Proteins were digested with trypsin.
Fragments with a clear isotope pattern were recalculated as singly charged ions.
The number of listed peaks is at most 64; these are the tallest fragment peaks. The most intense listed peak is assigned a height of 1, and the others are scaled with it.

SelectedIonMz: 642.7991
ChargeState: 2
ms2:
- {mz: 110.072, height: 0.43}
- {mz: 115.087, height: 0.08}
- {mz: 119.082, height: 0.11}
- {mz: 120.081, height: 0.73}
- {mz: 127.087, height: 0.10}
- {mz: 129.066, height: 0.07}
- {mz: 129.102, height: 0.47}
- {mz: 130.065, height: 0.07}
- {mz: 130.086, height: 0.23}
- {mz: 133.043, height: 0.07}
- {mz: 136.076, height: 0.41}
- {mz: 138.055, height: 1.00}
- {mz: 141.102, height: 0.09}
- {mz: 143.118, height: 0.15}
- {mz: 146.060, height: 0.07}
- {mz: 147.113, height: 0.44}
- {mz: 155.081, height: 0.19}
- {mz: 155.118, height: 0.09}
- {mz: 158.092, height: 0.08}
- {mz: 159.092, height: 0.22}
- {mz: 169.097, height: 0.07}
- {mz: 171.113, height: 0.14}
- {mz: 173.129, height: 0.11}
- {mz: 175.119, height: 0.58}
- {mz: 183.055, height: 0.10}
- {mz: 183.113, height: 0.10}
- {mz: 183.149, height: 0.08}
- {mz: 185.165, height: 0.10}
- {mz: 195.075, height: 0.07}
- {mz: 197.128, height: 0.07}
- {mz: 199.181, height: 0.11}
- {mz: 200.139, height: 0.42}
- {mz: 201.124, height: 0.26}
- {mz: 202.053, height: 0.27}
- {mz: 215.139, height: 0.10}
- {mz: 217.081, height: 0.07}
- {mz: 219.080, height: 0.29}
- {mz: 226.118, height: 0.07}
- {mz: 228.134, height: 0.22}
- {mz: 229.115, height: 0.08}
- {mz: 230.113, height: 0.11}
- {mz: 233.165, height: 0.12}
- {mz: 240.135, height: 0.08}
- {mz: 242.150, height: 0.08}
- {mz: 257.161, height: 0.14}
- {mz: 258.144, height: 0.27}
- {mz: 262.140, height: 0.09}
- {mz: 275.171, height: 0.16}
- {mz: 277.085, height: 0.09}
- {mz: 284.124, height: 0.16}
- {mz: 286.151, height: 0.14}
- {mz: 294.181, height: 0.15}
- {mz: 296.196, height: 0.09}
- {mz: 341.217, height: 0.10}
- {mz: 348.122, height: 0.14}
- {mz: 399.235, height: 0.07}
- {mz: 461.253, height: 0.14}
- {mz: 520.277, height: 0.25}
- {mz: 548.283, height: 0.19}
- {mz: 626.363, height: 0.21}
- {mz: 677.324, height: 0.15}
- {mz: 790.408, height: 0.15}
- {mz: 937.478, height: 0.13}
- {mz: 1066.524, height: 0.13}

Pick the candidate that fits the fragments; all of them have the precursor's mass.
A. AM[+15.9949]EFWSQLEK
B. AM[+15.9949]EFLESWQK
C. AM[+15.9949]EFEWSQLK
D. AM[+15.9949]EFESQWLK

Choice B, AM[+15.9949]EFLESWQK. Matched b and y ions per candidate: 6 for A, 10 for B, 6 for C and 6 for D.

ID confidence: very strong
Peak identities: 120.08: imm F, 129.10: y1-H2O+, 130.09: y1-NH3+, 147.11: y1+, 155.08: b2-CH4SO+, 159.09: imm W, 219.08: b2+, 257.16: y2-H2O+, 258.14: y2-NH3+, 275.17: y2+, 284.12: b3-CH4SO+, 348.12: b3+, 461.25: y3+, 548.28: y4+, 677.32: y5+, 790.41: y6+, 937.48: y7+, 1066.52: y8+